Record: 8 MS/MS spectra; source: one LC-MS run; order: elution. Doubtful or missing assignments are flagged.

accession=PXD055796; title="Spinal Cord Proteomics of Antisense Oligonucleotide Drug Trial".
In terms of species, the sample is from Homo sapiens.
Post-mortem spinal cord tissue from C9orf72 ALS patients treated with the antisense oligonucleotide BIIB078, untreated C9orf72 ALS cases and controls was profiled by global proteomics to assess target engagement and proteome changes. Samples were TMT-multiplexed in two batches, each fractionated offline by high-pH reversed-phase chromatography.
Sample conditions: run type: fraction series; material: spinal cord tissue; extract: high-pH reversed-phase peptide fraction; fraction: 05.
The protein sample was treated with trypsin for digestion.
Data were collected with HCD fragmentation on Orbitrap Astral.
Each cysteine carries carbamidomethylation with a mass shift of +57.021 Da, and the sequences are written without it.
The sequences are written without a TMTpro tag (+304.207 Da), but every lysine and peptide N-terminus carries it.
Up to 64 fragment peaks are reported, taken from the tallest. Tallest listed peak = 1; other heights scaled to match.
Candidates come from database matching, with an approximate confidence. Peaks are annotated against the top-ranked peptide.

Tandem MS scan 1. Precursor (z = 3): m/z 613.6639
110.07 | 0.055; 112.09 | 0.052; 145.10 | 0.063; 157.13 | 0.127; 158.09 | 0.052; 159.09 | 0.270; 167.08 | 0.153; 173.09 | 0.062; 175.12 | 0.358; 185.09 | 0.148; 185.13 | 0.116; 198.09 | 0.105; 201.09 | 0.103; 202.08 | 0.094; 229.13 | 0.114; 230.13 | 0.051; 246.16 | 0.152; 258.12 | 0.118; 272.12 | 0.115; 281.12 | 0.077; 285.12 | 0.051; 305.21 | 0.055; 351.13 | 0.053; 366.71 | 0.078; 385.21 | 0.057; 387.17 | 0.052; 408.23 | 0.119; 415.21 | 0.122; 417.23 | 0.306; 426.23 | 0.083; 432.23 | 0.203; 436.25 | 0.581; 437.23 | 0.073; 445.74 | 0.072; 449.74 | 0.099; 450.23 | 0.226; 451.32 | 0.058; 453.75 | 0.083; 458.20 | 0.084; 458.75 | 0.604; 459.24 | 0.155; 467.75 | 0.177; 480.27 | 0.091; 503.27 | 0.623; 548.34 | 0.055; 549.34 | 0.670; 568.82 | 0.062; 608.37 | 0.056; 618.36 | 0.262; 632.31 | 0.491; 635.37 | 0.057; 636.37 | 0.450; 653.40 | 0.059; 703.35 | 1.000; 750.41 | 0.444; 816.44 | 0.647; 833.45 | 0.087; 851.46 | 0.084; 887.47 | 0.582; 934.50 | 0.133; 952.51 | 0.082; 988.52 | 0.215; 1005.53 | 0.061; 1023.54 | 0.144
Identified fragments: 175.12 [y1 +R], 246.16 [y2 +A], 432.23 [y3 +W], 503.27 [y4 +A], 632.31 [y5 +E], 703.35 [y6 +A], 816.44 [y7 +I], 887.47 [y8 +A], 988.52 [y9 +T], 436.25 [b1 +M], 549.34 [b2 +L], 636.37 [b3 +S], 750.41 [b4 +N], 851.46 [b5 +T], 952.51 [b6 +T], 1023.54 [b7 +A], 158.09 [y1-NH3], 229.13 [y2-NH3], 415.21 [y3-NH3], 618.36 [b3-H2O], 833.45 [b5-H2O], 934.50 [b6-H2O], 1005.53 [b7-H2O], 608.37 [a3], 145.10 [internal-TA-CO], 157.13 [internal-AI-CO], 173.09 [internal-TA], 185.13 [internal-AI], 201.09 [internal-AE], 202.08 [internal-SN], 230.13 [internal-AW-CO], 258.12 [internal-AW], 272.12 [internal-AEA], 385.21 [internal-AIAE], 387.17 [internal-EAW], 458.20 [internal-AEAW], 112.09 [imm. R-NH3], 159.09 [imm. W], 305.21 [tag ion]
Best hit: MLSNTTAIAEAWAR (almost certain)

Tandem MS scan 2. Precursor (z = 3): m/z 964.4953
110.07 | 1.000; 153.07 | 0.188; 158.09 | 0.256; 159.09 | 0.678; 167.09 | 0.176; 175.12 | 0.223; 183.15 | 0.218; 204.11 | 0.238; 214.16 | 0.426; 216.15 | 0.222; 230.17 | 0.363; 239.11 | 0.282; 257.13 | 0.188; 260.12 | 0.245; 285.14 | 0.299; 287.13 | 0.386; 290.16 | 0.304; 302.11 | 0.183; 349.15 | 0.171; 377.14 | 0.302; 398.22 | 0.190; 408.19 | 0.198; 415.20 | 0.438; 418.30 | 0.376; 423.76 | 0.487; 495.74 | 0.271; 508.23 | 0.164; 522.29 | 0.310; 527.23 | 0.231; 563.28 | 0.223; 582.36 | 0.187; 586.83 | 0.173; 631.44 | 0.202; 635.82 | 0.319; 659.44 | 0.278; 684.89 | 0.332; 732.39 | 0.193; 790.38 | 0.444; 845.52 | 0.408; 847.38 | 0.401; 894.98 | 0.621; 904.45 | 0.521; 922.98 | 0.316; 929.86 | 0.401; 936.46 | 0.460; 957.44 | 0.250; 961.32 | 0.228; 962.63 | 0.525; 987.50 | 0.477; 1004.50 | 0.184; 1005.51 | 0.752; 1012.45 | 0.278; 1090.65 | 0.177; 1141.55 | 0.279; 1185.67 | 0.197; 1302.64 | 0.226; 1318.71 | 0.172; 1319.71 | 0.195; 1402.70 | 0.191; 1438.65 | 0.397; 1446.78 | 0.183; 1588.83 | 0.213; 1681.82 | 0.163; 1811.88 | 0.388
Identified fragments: 175.12 [y1 +R], 790.38 [y6], 1004.50 [y8 +TI], 1141.55 [y9 +H], 418.30 [b1 +L], 659.44 [b3 +QI], 845.52 [b4 +W], 1318.71 [b9], 158.09 [y1-NH3], 635.82 [y10-H2O++], 631.44 [a3], 415.20 [internal-IWD], 110.07 [imm. H], 159.09 [imm. W], 1319.71 [b9 13C]
Best hit: LQIWDTAGQ(deam)ERFHTITTSYYR (about even); or LQIWDTAGQERFHTITTSYYR via the M+1 peak (less likely)
Deamidation and a 13C precursor both add about 1 Da.

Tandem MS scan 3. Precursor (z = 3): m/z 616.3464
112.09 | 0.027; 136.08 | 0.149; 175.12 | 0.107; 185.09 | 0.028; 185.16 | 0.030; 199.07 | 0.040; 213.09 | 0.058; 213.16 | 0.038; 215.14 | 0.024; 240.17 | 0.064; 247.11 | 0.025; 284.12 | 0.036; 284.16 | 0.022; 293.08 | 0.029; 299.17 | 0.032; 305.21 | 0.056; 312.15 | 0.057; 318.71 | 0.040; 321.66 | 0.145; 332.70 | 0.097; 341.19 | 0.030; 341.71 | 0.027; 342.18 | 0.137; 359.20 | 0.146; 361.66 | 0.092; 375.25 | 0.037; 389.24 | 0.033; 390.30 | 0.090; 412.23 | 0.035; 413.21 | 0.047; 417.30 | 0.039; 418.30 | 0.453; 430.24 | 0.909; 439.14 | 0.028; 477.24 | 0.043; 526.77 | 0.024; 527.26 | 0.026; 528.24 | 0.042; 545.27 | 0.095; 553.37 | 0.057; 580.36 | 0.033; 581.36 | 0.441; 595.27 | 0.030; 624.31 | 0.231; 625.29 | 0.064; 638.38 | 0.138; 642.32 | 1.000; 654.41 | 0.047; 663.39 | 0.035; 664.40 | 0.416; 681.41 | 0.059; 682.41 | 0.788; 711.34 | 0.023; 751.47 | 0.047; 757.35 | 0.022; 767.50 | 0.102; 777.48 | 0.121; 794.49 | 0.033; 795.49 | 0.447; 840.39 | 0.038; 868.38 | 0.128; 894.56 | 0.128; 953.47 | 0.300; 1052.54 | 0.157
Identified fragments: 175.12 [y1 +R], 359.20 [y3 +PS], 430.24 [y4 +A], 545.27 [y5 +D], 642.32 [y6 +P], 321.66 [y6++], 757.35 [y7 +D], 840.39 [y8 +T(-h2o)], 953.47 [y9 +L], 477.24 [y9++], 1052.54 [y10 +V], 526.77 [y10++], 418.30 [b1 +L], 581.36 [b2 +Y], 682.41 [b3 +T], 795.49 [b4 +L], 894.56 [b5 +V], 341.19 [y3-H2O], 342.18 [y3-NH3], 412.23 [y4-H2O], 413.21 [y4-NH3], 527.26 [y5-H2O], 528.24 [y5-NH3], 624.31 [y6-H2O], 625.29 [y6-NH3], 664.40 [b3-H2O], 777.48 [b4-H2O], 390.30 [a1], 553.37 [a2], 654.41 [a3], 767.50 [a4], 185.09 [internal-PS], 185.16 [internal-LV-CO], 199.07 [internal-T(-h2o)D], 213.09 [internal-DP], 213.16 [internal-LV], 215.14 [internal-TL], 284.12 [internal-PDA], 312.15 [internal-LT(-h2o)D], 112.09 [imm. R-NH3], 136.08 [imm. Y], 305.21 [tag ion]
Best hit: LYTLVLT(-h2o)DPDAPSR (highly likely)

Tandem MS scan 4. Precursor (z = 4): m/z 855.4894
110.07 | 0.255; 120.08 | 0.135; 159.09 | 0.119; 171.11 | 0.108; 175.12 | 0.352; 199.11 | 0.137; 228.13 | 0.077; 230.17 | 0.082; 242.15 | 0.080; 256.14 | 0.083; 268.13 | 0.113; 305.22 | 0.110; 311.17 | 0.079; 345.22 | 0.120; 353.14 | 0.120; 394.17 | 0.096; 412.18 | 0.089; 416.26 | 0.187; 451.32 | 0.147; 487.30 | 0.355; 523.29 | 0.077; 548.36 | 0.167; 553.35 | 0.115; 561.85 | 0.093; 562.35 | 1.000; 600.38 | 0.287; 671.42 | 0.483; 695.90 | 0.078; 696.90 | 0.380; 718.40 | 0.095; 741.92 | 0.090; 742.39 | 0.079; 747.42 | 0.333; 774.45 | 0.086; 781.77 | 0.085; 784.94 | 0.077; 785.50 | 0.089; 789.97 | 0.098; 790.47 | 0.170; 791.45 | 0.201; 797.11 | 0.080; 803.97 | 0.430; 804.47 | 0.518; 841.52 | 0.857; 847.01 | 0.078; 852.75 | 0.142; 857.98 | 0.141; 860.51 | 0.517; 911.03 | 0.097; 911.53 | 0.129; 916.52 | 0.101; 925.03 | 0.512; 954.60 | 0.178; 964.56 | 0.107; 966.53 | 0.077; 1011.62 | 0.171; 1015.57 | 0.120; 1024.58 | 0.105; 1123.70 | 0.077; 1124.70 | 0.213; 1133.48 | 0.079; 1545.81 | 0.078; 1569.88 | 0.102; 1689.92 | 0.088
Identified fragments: 175.12 [y1 +R], 345.22 [y3 +AV], 416.26 [y4 +A], 487.30 [y5 +A], 600.38 [y6 +L], 671.42 [y7 +A], 841.52 [y9 +GL], 954.60 [y10 +I], 1011.62 [y11 +G], 784.94 [y17++], 1123.70 [b5], 562.35 [b5++], 696.90 [b8++ +PGD], 747.42 [b9++ +T], 803.97 [b10++ +I], 860.51 [b11++ +I], 925.03 [b12++ +E], 553.35 [b5-H2O++], 916.52 [b12-NH3++], 964.56 [b13-H2O++], 1015.57 [b14-NH3++], 171.11 [internal-GI], 199.11 [internal-PT], 228.13 [internal-GIG], 242.15 [internal-GLA], 305.22 [tag ion], 804.47 [b10++ 13C], 1124.70 [b5 13C]
Best hit: DGTLKPGDTIIEPTSGNTGIGLALAAAVR via the M+2 peak (almost certain)

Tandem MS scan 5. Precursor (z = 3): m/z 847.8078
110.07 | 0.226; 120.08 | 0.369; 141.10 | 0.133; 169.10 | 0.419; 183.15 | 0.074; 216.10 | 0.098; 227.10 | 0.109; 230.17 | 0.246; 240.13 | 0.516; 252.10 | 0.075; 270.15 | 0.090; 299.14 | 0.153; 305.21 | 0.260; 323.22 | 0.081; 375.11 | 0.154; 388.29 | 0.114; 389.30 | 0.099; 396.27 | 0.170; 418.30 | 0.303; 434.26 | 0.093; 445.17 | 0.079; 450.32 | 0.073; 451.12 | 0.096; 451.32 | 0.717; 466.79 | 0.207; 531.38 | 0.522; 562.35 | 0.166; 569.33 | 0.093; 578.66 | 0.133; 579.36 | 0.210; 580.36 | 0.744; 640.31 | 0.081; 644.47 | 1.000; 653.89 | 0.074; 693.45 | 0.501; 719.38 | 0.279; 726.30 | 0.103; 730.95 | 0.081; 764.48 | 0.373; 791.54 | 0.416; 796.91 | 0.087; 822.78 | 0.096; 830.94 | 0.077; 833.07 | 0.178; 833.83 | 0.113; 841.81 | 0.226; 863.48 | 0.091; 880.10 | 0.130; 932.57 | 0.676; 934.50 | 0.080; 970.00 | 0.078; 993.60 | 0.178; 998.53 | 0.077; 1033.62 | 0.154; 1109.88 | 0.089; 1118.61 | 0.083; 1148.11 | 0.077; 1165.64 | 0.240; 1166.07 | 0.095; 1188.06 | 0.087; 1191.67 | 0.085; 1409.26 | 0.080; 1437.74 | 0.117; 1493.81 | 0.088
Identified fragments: 451.32 [y1 +K], 580.36 [y2 +E], 693.45 [y3 +I], 764.48 [y4 +A], 932.57 [y6 +PA], 466.79 [y6++], 1033.62 [y7 +T], 418.30 [b1 +L], 531.38 [b2 +L], 644.47 [b3 +L], 791.54 [b4 +F], 993.60 [b6 +SD], 1165.64 [b8 +GN(deam)], 1437.74 [b11 +SQG], 562.35 [y2-H2O], 841.81 [precursor-H2O+++], 141.10 [internal-PA-CO], 169.10 [internal-PA], 216.10 [internal-SQ], 240.13 [internal-PAA], 270.15 [internal-ATP], 375.11 [internal-SDGN(deam)], 120.08 [imm. F], 305.21 [tag ion]
Best hit: LLLFSDGN(deam)SQGATPAAIEK (highly likely)

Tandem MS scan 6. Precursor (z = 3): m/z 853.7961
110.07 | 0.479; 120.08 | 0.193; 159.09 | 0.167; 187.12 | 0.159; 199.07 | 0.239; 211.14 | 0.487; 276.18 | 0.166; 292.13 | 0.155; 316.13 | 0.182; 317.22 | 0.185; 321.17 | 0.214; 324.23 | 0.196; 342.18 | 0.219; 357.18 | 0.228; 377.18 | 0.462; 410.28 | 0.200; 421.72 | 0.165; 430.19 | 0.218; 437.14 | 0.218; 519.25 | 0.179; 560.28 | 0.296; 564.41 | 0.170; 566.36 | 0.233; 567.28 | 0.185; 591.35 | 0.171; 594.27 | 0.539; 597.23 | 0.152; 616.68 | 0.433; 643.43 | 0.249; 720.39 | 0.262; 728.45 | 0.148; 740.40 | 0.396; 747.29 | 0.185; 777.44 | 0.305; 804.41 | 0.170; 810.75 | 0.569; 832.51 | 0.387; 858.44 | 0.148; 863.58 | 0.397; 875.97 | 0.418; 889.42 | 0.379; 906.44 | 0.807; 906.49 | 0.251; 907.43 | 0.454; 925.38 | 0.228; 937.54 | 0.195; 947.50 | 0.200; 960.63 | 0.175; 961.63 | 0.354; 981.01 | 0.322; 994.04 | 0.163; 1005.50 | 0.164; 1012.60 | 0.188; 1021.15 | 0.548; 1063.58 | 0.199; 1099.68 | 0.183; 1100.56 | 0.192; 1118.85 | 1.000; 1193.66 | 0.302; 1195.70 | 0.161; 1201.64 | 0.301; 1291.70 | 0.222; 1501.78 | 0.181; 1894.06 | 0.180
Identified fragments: 863.58 [y4], 960.63 [y5 +P], 777.44 [y10++], 906.44 [b5], 1005.50 [b6 +V], 1195.70 [y7-NH3], 720.39 [y9-NH3++], 889.42 [b5-NH3], 110.07 [imm. H], 120.08 [imm. F], 159.09 [imm. W], 961.63 [y5 13C]
Best hit: DGWENVPPFDHPLIWK via the M+1 peak (less likely)

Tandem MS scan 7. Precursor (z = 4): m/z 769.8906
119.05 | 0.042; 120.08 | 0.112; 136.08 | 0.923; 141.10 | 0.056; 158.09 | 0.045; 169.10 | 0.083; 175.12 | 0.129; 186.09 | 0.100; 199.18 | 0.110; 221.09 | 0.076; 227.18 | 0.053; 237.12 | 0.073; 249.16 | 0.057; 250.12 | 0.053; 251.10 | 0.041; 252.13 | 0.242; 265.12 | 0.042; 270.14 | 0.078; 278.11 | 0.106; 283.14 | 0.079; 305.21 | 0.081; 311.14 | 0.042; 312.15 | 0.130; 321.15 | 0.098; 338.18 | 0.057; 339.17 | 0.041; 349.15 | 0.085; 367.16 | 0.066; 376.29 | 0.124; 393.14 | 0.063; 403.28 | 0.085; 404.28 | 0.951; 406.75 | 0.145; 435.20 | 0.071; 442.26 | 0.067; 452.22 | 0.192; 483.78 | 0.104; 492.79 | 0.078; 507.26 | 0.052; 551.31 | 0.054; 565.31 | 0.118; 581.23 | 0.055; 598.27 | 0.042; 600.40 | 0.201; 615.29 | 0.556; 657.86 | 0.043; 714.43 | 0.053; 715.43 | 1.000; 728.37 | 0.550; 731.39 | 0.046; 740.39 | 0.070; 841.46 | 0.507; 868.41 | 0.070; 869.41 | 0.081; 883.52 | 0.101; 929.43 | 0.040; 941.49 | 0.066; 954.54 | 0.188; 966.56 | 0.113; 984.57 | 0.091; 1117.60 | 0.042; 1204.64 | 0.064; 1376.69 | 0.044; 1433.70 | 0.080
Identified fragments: 175.12 [y1 +R], 338.18 [y2 +Y], 452.22 [y3 +N], 615.29 [y4 +Y], 728.37 [y5 +L], 841.46 [y6 +I], 954.54 [y7 +I], 1117.60 [y8 +Y], 1376.69 [y11 +GDS], 1433.70 [y12 +G], 404.28 [b1 +V], 600.40 [b3 +PV], 715.43 [b4 +D], 883.52 [b6 +PA], 984.57 [b7 +T], 158.09 [y1-NH3], 321.15 [y2-NH3], 435.20 [y3-NH3], 598.27 [y4-NH3], 966.56 [b7-H2O], 376.29 [a1], 141.10 [internal-PA-CO], 169.10 [internal-PA], 186.09 [internal-GQ], 199.18 [internal-II-CO], 221.09 [internal-YG], 227.18 [internal-II], 237.12 [internal-TY-CO], 250.12 [internal-YN-CO], 251.10 [internal-SY], 252.13 [internal-PAT-H2O], 265.12 [internal-TY], 270.14 [internal-PAT], 278.11 [internal-YN], 283.14 [internal-FY-CO], 311.14 [internal-FY], 312.15 [internal-PVD], 349.15 [internal-YGQ], 393.14 [internal-YGGD], 120.08 [imm. F], 136.08 [imm. Y], 305.21 [tag ion]
Best hit: VPVDPATYGQFYGGDSYIILYNYR via the M+1 peak (almost certain)

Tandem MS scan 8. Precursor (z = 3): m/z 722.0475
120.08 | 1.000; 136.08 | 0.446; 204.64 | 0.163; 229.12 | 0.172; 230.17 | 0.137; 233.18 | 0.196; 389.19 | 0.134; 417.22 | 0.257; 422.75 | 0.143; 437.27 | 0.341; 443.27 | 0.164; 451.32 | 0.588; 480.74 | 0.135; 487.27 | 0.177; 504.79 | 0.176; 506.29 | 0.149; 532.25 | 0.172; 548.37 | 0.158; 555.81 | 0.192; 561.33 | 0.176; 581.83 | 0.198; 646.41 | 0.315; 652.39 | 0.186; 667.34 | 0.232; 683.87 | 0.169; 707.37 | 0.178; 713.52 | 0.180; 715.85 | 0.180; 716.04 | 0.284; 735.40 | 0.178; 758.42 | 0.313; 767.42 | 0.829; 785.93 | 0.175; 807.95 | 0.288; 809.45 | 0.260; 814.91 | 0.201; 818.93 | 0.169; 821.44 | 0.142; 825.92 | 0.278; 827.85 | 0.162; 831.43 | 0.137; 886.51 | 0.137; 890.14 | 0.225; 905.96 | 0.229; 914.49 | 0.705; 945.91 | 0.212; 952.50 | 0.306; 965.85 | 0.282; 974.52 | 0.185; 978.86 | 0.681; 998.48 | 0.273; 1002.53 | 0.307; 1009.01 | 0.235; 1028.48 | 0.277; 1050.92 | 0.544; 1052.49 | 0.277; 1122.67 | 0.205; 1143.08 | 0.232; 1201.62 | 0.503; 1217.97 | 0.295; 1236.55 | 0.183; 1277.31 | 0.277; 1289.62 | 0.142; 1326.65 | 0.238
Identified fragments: 417.22 [y3 +QNR], 532.25 [y4 +D], 758.42 [y6 +IL], 652.39 [b3 +TFV], 767.42 [b4 +D], 914.49 [b5 +F], 716.04 [precursor-H2O+++], 120.08 [imm. F], 136.08 [imm. Y]
Best hit: TFVDFLTYDILDQNR (about even)